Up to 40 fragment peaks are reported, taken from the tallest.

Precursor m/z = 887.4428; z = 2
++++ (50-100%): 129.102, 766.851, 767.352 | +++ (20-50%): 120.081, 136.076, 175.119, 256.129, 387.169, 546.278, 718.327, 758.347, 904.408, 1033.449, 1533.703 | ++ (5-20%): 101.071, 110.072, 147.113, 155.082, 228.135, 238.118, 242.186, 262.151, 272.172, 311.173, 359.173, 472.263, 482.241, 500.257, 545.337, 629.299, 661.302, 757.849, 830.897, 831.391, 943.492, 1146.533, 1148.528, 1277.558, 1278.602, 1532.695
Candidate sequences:
  LKPGTMIEWGN(deam)NWAR | 98%
PTMs: deamidation on N11
Molecular formula: C80H120N22O22S
Matched intensity: 64%
Protein's organism: Homo sapiens
Residues the ladder does not order: P3-M6, N12-A14
Ion assignments: int(PG) at 155.082, y(1)+ at 175.119, int(PGT-H2O) at 238.118, b(2)+ at 242.186, int(PGT) at 256.129, int(PGTM) at 387.169, int(PGTMI) at 500.257, y(4)+ at 546.278, int(PGTMIE) at 629.299, y(5)+ at 661.302, y(6)+ at 718.327, y(13)-H2O++ at 757.849, y(13)++ at 766.851, y(13)++ isotope at 767.352, y(14)++ at 830.897, y(7)+ at 904.408, y(8)+ at 1033.449, y(9)+ at 1146.533, y(13)+ at 1532.695, y(13)+ isotope at 1533.703

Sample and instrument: Sample species: Homo sapiens. Proteins were subjected to digestion with trypsin. Precursors were fragmented using HCD.